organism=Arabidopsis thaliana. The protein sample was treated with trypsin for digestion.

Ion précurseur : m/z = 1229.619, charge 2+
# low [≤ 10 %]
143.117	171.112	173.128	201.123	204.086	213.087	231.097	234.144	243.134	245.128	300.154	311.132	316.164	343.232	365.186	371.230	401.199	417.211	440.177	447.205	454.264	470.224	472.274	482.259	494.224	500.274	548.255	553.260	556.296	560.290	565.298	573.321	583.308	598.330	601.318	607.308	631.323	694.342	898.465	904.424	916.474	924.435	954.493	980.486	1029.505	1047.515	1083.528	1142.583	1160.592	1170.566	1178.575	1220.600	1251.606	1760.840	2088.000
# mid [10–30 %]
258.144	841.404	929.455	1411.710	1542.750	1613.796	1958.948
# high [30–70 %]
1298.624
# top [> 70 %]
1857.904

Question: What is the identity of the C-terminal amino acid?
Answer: That is lysine (K).

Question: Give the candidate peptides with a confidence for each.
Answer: SLGLETPFAMIAGSEIFSLEMSK
How sure: almost certain

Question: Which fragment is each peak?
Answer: [(143.12, "internal LG-28"), (171.11, "internal LG"), (173.13, "a2"), (201.12, "b2"), (213.09, "internal ET-18"), (231.10, "internal ET"), (234.14, "y2"), (243.13, "internal LE"), (245.13, "internal PF"), (258.14, "b3"), (300.15, "internal GLE"), (316.16, "internal PFA"), (343.23, "a4"), (365.19, "y3"), (371.23, "b4"), (401.20, "internal GLET"), (417.21, "internal TPFA"), (447.21, "internal PFAM"), (472.27, "a5"), (482.26, "b5-18"), (494.22, "y4"), (500.27, "b5"), (560.29, "internal PFAMI"), (573.32, "a6"), (583.31, "b6-18"), (601.32, "b6"), (607.31, "y5"), (631.32, "internal PFAMIA"), (694.34, "y6"), (841.40, "y7"), (898.47, "b9-18"), (916.47, "b9"), (929.46, "y17^2+"), (954.49, "y8"), (1029.51, "b10-18"), (1047.52, "b10"), (1083.53, "y9"), (1142.58, "b11-18"), (1160.59, "b11"), (1170.57, "y10"), (1220.60, "p-18^2+"), (1298.62, "y12"), (1411.71, "y13"), (1542.75, "y14"), (1613.80, "y15"), (1760.84, "y16"), (1857.90, "y17"), (1958.95, "y18"), (2088.00, "y19")]